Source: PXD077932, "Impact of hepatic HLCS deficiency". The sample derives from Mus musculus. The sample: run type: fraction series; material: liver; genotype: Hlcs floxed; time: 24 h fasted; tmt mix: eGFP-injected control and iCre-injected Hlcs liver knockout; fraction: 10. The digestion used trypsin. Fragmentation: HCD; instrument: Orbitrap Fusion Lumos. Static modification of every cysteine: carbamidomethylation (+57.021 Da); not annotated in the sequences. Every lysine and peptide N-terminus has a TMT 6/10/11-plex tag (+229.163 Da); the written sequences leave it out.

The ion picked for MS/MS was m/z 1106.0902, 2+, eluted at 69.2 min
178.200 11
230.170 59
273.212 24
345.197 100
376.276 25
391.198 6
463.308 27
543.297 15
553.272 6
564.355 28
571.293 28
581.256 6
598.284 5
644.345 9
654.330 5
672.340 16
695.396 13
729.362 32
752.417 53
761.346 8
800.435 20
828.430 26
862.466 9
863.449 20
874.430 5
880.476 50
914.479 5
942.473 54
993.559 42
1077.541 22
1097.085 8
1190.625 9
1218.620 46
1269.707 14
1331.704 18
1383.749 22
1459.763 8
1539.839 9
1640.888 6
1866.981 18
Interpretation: DPETGVNYLIQGMTSK (almost certain, 99%)
Mods: only the fixed ones; Elemental formula: C91[13C]8H161N21[15N]2O31S; Bond coverage: 13 of 15; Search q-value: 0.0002; Source protein: Peroxisomal coenzyme A diphosphatase NUDT7 (Nudt7, Q99P30); Position in protein: 179-194; Protein's organism: Mus musculus; Observed mass: 2210.166 Da
Identified fragments: 345.197 (b1), 230.170 (tag ion), 942.473 (b7), 752.417 (y5), 880.476 (y6), 1218.620 (b9), 993.559 (y7), 729.362 (b5), 571.293 (b3), 564.355 (y3), 463.308 (y2), 828.430 (b6), 376.276 (y1), 1383.749 (y10), 800.435 (a6), 863.449 (y6-NH3), 1331.704 (b10), 1866.981 (y15), 672.340 (b4), 543.297 (a3), 1269.707 (y9), 695.396 (y4), 1539.839 (y12), 644.345 (a4), 1190.625 (a9), 862.466 (y6-H2O), 1459.763 (b11), 1097.085 (p-H2O++), 1640.888 (y13), 391.198 (internal-NYL), 914.479 (a7), 598.284 (internal-PETGVN), 654.330 (b4-H2O)